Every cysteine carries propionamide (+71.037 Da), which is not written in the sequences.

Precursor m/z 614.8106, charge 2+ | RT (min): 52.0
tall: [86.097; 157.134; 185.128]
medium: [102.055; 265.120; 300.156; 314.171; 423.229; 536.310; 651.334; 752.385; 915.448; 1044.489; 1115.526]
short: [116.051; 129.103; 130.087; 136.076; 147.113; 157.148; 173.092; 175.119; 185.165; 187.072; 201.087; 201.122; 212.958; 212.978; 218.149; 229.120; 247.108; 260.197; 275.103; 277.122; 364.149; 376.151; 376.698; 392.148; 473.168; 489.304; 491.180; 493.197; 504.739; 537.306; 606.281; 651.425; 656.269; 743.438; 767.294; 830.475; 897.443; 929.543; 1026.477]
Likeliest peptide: LAEYTDLM(+31.99)LK
Certainty: 90%
Calculated mass: 1227.6057 Da; Mass error: +0.8 ppm; Matched intensity: 86%; Bond coverage: 9 of 9; Species: Bos taurus; Neutral mass: 1227.607 Da; Residues whose order the peaks leave open: none
Fragment ions:
y1 147.113
y2 260.197
y3 423.229
y4 536.310
y5 651.334
y6 752.385
y6++ 376.698
y7 915.448
y8 1044.489
y9 1115.526
b2 185.128
b3 314.171
y1-H2O 129.103
y1-NH3 130.087
y7-H2O 897.443
y8-H2O 1026.477
a2 157.134
internal AE-CO 173.092
internal AE 201.087
internal DL-CO 201.122
internal DL 229.120
internal YT-H2O 247.108
internal YT 265.120
internal LM(+31.99) 277.122
internal AEY 364.149
internal DLM(+31.99) 392.148
internal TDLM(+31.99) 493.197
imm. L/I 86.097
imm. E 102.055
imm. Y 136.076

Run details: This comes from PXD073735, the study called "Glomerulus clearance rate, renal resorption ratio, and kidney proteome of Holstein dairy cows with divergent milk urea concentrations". Taxon: Bos taurus. Sample details: strain: German Holstein; material: kidney cortex and medulla; medium: total mixed ration, 15% crude protein. Protease: trypsin. Acquisition was done on Q Exactive HF.